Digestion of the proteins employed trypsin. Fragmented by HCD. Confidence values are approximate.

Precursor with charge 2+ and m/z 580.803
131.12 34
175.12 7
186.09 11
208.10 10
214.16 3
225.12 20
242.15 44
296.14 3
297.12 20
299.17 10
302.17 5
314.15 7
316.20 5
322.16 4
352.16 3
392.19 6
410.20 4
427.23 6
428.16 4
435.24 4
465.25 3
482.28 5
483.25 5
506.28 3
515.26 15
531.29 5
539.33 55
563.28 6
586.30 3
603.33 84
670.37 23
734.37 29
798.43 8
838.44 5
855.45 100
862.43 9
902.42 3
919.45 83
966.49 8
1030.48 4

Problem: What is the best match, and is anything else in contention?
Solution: LQGQMPALM(ox)R - 99%

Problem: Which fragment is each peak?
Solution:
  175.12 y_1
  322.16 y_2
  435.24 y_3
  506.28 y_4
  603.33 y_5
  302.17 y_5++
  734.37 y_6
  862.43 y_7
  919.45 y_8
  242.15 b_2
  299.17 b_3
  427.23 b_4
  539.33 y_5-CH4SO
  586.30 y_5-NH3
  670.37 y_6-CH4SO
  798.43 y_7-CH4SO
  855.45 y_8-CH4SO
  902.42 y_8-NH3
  1030.48 y_9-NH3
  225.12 b_2-NH3
  410.20 b_4-NH3
  214.16 a_2
  186.09 int. QG
  314.15 int. QGQ

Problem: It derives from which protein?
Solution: Probable ATP-dependent RNA helicase DDX28 (DDX28, Q9NUL7), residues 427 to 436.